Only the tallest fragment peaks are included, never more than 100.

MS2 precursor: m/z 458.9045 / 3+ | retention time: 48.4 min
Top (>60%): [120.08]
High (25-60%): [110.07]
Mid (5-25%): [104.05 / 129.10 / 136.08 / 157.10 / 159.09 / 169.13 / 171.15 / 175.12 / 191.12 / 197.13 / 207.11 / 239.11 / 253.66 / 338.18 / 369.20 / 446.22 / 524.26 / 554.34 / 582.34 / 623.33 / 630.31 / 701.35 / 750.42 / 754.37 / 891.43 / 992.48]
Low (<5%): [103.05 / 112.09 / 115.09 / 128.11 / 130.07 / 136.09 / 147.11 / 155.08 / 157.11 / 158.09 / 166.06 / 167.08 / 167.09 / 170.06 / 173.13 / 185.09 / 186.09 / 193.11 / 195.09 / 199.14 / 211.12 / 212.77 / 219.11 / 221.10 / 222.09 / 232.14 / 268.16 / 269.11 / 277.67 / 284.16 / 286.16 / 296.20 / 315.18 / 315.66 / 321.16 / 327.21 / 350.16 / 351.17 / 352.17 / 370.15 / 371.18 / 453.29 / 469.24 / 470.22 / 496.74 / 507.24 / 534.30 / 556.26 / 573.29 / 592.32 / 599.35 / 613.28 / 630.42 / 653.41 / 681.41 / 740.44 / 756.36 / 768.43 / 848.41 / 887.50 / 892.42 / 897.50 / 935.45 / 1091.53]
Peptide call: SPVVTHMVWYR
Certainty: 99%
Could also be: none in contention
PTMs: none | Elemental formula: C64H95N17O15S | Calculated monoisotopic mass: 1373.6914 Da | Cleavages seen: 9 of 10 | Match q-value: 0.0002 | Neutral mass: 1373.692 Da | Order taken from the database: S1-P2
Peaks accounted for: 104.05 Imm-M, 110.07 Imm-H, 112.09 Imm-R-17, 136.08 Imm-Y, 157.10 a2, 157.11 y1-18, 158.09 y1-17, 159.09 Imm-W, 167.08 b2-18, 175.12 y1, 185.09 b2, 284.16 b3, 296.20 int(PVV), 321.16 y2-17, 338.18 y2, 370.15 int(THM), 446.22 y6^2, 496.74 y7^2, 507.24 y3-17, 524.26 y3, 534.30 int(PVVTH), 623.33 y4, 754.37 y5, 891.43 y6, 992.48 y7

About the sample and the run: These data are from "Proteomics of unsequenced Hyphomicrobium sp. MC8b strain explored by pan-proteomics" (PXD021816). Organism(s): Hyphomicrobium sp. MC8b. The protease here was trypsin. MS used: Q Exactive HF.